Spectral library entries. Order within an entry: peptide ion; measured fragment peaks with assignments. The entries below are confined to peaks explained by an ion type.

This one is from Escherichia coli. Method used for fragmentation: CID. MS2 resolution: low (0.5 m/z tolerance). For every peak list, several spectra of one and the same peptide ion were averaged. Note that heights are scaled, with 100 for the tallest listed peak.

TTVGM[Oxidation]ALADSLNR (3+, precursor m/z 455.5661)
1) 203.1/10 b2
2) 289.2/31 y2
3) 329.3/14 y6-H2O(2+)
4) 336.9/12 b7-H2O(2+)
5) 345.8/45 b7(2+)
6) 372.4/24 b8-H2O(2+)
7) 381.4/71 b8(2+)
8) 402.2/39 y3
9) 403.2/6 y3 isotope
10) 473.3/24 b10-H2O(2+)
11) 482.2/19 b10(2+)
12) 489.2/32 y4
13) 490.3/8 y4 isotope
14) 506.2/15 b5
15) 529.8/19 b11-H2O(2+)
16) 532.4/12 y10(2+)
17) 538.8/17 b11(2+)
18) 559.3/28 b6-H2O
19) 560.2/4 b6-H2O isotope
20) 577.2/78 b6
21) 578.3/23 b6 isotope
22) 581.9/68 y11(2+)
23) 586.3/18 y5-H2O
24) 604.3/72 y5
25) 605.4/20 y5 isotope
26) 675.4/100 y6
27) 676.4/23 y6 isotope
28) 690.4/43 b7
29) 691.5/14 b7 isotope
30) 963.4/7 b10
ID confidence: 99%

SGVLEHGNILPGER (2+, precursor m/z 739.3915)
1) 244.2/2 b3
2) 440.2/5 y4-H2O
3) 441.2/6 y4-NH3
4) 458.2/100 y4
5) 459.2/21 y4 isotope
6) 468.2/4 b5-H2O
7) 486.2/4 b5
8) 496.9/26 y9(2+)
9) 571.2/39 y5
10) 595.3/8 a6
11) 605.3/12 b6-H2O
12) 606.4/4 b6-H2O isotope
13) 617.9/21 y11(2+)
14) 623.3/26 b6
15) 624.3/5 b6 isotope
16) 662.2/4 b7-H2O
17) 684.4/16 y6
18) 685.5/9 y6 isotope
19) 776.4/3 b8-H2O
20) 777.4/6 b8-NH3
21) 794.4/11 b8
22) 795.4/4 b8 isotope
23) 798.4/19 y7
24) 799.5/7 y7 isotope
25) 855.4/78 y8
26) 856.4/35 y8 isotope
27) 889.4/3 b9-H2O
28) 907.4/35 b9
29) 908.4/14 b9 isotope
30) 992.5/66 y9
31) 993.4/32 y9 isotope
32) 1003.5/7 b10-NH3
33) 1020.5/72 b10
34) 1121.4/18 y10
35) 1122.4/9 y10 isotope
ID confidence: 99%